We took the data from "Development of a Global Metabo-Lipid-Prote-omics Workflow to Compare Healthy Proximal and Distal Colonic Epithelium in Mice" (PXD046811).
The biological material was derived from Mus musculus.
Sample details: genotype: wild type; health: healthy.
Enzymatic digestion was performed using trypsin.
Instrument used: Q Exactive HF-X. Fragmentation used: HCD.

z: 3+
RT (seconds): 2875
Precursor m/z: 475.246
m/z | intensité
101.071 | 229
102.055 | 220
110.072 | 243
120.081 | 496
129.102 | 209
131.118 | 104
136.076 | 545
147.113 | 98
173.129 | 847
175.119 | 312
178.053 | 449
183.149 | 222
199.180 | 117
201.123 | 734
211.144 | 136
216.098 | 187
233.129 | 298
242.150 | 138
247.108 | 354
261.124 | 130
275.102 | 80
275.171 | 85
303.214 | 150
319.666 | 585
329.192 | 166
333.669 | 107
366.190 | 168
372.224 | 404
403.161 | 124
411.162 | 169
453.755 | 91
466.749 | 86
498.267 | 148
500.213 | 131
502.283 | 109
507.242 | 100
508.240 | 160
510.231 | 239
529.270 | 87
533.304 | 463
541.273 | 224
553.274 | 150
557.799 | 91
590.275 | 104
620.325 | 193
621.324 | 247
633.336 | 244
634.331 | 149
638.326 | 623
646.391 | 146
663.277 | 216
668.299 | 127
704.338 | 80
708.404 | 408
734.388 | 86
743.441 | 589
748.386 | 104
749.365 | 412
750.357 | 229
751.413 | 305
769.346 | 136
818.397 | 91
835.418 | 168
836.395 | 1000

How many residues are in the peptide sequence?
A total of 11 residues.

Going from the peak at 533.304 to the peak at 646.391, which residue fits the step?
The observed gap, 113.087, agrees with the residue mass of leucine or isoleucine (L/I), 113.084.

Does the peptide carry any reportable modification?
Modifications to report: none.

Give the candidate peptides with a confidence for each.
QYEPYPITEKR [very strong, 99%]

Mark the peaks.
mz,ion
101.071,a1
102.055,imm E
136.076,imm Y
175.119,y1
275.102,b2-17
303.214,y2
372.224,y6^2
403.161,b3-18
453.755,y7^2
500.213,b4-18
502.283,y8^2
533.304,y4
557.799,y9-18^2
646.391,y5
663.277,b5-18
743.441,y6
Probably mixed in: HSDAVFTDNYTR, charge 3, m/z 475.88; its peaks: b4 411.162, b5 510.231, y4 553.274, y5 668.299, y6 769.346